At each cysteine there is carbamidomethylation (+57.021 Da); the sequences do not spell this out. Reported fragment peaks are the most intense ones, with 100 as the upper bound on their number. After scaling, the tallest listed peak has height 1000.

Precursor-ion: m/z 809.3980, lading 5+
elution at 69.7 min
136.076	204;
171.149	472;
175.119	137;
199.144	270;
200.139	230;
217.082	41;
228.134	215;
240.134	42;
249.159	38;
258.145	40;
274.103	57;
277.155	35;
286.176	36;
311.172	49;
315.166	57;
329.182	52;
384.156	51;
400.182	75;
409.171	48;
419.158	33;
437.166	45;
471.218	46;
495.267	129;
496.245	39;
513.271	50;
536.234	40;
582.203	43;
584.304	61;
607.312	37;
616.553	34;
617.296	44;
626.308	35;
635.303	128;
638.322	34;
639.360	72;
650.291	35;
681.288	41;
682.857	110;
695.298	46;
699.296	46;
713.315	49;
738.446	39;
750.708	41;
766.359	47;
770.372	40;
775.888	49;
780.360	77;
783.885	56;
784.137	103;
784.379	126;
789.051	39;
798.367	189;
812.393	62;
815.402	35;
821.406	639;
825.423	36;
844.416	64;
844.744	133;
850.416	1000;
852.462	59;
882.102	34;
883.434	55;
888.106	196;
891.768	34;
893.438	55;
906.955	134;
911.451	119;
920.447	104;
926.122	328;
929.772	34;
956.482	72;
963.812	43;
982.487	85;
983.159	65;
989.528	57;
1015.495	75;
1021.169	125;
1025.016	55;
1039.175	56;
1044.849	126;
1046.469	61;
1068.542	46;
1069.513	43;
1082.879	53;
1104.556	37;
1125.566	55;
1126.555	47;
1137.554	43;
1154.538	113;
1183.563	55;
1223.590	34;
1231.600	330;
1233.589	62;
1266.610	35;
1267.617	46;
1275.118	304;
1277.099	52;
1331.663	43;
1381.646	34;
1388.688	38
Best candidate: VVSEGYYLAN[Deamidated]GINISPDNSHVYVADLFDHNVHVLDR
Confidence: 0.95
Matched intensity: 76%; Neutral mass: 4041.954 Da; Order not shown by the fragments: E4-Y6, N10-G11, A24-D25, N30-V31, H32-D35
Marked peaks:
175.119: y1 +R
639.360: y5
852.462: y7 +NV
989.528: y8 +H
495.267: y8(2+)
1104.556: y9 +D
626.308: y10(2+) +F
682.857: y11(2+) +L
775.888: y13(2+) +AD
825.423: y14(2+) +V
906.955: y15(2+) +Y
956.482: y16(2+) +V
1025.016: y17(2+) +H
1068.542: y18(2+) +S
1125.566: y19(2+) +N
750.708: y19(3+)
789.051: y20(3+) +D
1231.600: y21(2+) +P
821.406: y21(3+)
1275.118: y22(2+) +S
850.416: y22(3+)
1331.663: y23(2+) +I
888.106: y23(3+)
1388.688: y24(2+) +N
926.122: y24(3+)
963.812: y25(3+) +I
1021.169: y27(3+) +N[Deamidated]G
1044.849: y28(3+) +A
199.144: b2 +VV
286.176: b3 +S
635.303: b6 +EGY
798.367: b7 +Y
911.451: b8 +L
982.487: b9 +A
1154.538: b11 +N[Deamidated]G
1267.617: b12 +I
1381.646: b13 +N
311.172: y5-18(2+)
1266.610: y22-17(2+)
617.296: b6-18
780.360: b7-18
893.438: b8-18
171.149: a2
607.312: a6
770.372: a7
200.139: internal IN-28
217.082: internal SE
228.134: internal IN
249.159: internal YL-28
274.103: internal SEG
277.155: internal YL
315.166: internal NIS
384.156: internal GYY
400.182: internal N[Deamidated]GIN
437.166: internal SEGY
650.291: internal PDNSHV
136.076: immonium Y

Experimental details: This sample is of Scophthalmus maximus origin. Sample details: material: liver lipid droplets; time: 48 hours post-injection; treatment: PBS injection (control). Digest: trypsin. These are HCD spectra acquired on Q Exactive HF.